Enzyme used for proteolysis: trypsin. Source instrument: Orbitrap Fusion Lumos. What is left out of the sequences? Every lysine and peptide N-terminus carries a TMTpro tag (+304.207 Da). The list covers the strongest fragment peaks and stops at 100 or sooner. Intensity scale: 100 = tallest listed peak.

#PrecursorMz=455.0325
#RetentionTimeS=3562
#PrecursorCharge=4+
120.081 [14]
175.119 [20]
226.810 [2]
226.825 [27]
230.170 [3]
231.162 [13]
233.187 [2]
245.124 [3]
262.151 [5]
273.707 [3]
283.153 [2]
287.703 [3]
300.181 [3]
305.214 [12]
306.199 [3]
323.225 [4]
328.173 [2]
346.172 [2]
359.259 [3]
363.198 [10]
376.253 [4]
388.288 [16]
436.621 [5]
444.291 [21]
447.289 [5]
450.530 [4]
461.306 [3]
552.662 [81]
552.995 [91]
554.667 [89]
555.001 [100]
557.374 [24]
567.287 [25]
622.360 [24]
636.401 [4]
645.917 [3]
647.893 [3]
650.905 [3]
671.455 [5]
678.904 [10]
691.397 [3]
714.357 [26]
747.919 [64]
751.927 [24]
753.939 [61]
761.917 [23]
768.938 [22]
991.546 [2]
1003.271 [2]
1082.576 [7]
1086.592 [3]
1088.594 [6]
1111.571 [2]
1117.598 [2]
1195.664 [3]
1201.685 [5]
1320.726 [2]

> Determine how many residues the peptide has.
10 amino acid residues.

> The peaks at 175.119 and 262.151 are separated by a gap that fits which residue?
A difference of 87.032 is observed; it matches serine (S), residue mass 87.032.

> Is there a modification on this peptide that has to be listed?
None to report.

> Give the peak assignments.
175.119  y1 +R
262.151  y2 +S
363.198  y3 +T
567.287  y5 +GF
714.357  y6 +F
622.360  y8++ +PK
678.904  y9++ +L
231.162  b1++ +R
287.703  b2++ +L
671.455  b3 +P
436.621  b6+++ +KFG
245.124  y2-NH3
346.172  y3-NH3
557.374  b2-NH3
645.917  b6-NH3++
450.530  p-H2O++++
120.081  immonium F
305.214  intact tag

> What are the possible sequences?
RLPKFGFTSR
Est. probability: 99%
Alternatives: -